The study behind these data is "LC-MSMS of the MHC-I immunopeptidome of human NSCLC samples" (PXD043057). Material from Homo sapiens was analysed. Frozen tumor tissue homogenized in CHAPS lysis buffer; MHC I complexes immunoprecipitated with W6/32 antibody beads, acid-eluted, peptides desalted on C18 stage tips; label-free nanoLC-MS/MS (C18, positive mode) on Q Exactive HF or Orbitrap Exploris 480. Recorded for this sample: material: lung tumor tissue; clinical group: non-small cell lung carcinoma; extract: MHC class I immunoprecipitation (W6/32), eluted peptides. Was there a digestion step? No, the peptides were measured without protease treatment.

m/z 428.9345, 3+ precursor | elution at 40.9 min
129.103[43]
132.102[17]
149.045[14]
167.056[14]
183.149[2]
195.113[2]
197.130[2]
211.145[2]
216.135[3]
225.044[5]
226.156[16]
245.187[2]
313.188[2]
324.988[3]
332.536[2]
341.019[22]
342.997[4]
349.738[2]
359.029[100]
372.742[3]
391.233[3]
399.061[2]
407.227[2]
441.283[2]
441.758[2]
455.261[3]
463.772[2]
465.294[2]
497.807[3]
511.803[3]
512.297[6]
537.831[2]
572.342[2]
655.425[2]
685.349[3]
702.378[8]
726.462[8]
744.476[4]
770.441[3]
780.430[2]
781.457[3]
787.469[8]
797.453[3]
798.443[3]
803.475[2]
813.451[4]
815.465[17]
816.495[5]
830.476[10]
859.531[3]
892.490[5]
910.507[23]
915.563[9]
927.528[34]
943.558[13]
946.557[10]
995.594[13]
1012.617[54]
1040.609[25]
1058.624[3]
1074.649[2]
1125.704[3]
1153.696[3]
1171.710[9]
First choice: IPKSKTKEQIL
P(correct): 0.90
Next best: none
Elemental formula: C58H105N15O17
Calculated monoisotopic mass: 1283.7813 Da
Error: +0.3 ppm
Share of listed intensity explained: 24%
Bonds covered: 6 of 10
Protein match: Heterogeneous nuclear ribonucleoprotein Q (SYNCRIP, O60506)
Protein positions: 250-260
Annotation: y(1) 132.102, y(2) 245.187, y(7) 859.531, y(8) 946.557, y(9) 1074.649, y(9)^2 537.831, y(10) 1171.710, b(2) 211.145, b(9) 1040.609, b(10) 1153.696, b(9)-H2O^2 511.803, b(9)-NH3^2 512.297, a(2) 183.149, a(9) 1012.617, a(10) 1125.704